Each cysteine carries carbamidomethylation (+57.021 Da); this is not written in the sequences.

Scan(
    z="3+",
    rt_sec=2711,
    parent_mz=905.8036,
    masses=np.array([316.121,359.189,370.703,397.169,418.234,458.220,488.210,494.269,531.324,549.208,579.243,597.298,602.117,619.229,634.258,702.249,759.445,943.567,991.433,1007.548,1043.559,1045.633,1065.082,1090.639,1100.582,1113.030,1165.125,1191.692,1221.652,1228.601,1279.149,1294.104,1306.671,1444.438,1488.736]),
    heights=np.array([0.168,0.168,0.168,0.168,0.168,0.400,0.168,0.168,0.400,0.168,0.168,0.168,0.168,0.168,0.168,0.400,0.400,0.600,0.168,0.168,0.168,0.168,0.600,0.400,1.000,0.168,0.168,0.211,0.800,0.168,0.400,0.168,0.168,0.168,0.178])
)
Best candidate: SADIEADIDTIIEKLDDVQLGSVAGK
Confidence: 90%
Formula: C116H195N29O45 | Matched intensity: 37% | Bonds covered: 7 of 25 | Order taken from the database: S1-A2, I8-V18, Q19-K26
Interpreted peaks:
* 759.445 = y(8)
* 1007.548 = y(19)²⁺
* 1065.082 = y(20)²⁺
* 1100.582 = y(21)²⁺
* 1165.125 = y(22)²⁺
* 1221.652 = y(23)²⁺
* 1279.149 = y(24)²⁺

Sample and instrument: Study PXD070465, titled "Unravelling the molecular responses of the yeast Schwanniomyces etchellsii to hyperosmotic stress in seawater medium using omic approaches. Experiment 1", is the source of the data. Conditions of this sample: organism: Schwanniomyces etchellsii; strain: CECT 11406; material: yeast cells. Proteins were cut into peptides with trypsin. Data were collected on TripleTOF 6600+.